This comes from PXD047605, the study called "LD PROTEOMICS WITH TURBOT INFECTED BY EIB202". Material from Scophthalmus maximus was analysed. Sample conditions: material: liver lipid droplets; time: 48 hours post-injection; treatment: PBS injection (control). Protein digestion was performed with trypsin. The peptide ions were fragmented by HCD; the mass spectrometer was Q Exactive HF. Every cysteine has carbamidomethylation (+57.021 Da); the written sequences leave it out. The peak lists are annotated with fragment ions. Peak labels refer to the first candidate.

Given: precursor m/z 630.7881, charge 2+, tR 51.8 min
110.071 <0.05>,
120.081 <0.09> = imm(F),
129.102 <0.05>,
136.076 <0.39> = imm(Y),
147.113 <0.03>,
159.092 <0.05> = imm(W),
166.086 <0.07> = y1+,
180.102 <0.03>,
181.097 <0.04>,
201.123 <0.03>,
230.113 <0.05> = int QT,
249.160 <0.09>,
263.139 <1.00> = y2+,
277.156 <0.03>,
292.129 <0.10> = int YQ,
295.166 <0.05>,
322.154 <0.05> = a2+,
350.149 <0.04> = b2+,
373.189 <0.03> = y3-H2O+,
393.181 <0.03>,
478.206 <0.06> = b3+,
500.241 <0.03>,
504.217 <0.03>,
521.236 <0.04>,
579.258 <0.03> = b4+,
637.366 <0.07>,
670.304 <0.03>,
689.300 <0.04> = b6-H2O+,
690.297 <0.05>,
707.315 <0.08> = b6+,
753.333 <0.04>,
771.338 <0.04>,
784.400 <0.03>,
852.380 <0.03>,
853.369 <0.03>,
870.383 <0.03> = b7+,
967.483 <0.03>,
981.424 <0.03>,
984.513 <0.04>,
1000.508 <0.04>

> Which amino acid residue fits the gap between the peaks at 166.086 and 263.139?
The residue matching the gap of 97.053 is proline (P), residue mass 97.053.

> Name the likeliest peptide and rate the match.
WYQTGAYQPF
Conf.: 99%
Other contenders: -